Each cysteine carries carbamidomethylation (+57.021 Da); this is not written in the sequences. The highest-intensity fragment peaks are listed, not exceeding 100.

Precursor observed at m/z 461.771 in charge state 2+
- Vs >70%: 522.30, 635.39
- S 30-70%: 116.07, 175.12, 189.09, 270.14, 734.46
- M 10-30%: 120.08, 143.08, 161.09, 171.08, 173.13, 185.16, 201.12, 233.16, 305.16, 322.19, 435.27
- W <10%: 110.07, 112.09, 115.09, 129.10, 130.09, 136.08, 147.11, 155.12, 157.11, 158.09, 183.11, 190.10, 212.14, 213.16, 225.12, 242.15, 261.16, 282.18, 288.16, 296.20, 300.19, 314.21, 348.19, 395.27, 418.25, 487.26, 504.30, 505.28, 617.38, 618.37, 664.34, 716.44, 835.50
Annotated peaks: [(112.09, "imm. R-NH3"), (120.08, "imm. F"), (157.11, "y1-H2O+"), (158.09, "y1-NH3+"), (161.09, "a2+"), (171.08, "b2-H2O+"), (173.13, "internal TV-CO"), (175.12, "y1+"), (183.11, "internal TV-H2O"), (185.16, "internal VL-CO"), (189.09, "b2+"), (201.12, "internal TV"), (213.16, "internal VL"), (233.16, "internal IF-CO"), (261.16, "internal IF"), (270.14, "b3-H2O+"), (282.18, "internal VLS-H2O"), (288.16, "b3+"), (296.20, "internal TVL-H2O"), (300.19, "internal VLS"), (305.16, "y2-NH3+"), (314.21, "internal TVL"), (322.19, "y2+"), (348.19, "internal SIF"), (418.25, "y3-NH3+"), (435.27, "y3+"), (504.30, "y4-H2O+"), (505.28, "y4-NH3+"), (522.30, "y4+"), (617.38, "y5-H2O+"), (618.37, "y5-NH3+"), (635.39, "y5+"), (716.44, "y6-H2O+"), (734.46, "y6+"), (835.50, "y7+")]
Top hit: STVLSIFR, 99%
Modifications: none
Theoretical neutral mass: 921.5284 Da
Bond coverage: 7 of 7
Observed mass: 921.527 Da
Residues whose order the peaks leave open: none

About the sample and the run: The study's record names Spodoptera frugiperda and Trichoplusia ni. Enzyme: trypsin. Note that fragments of known charge are reported as if singly charged.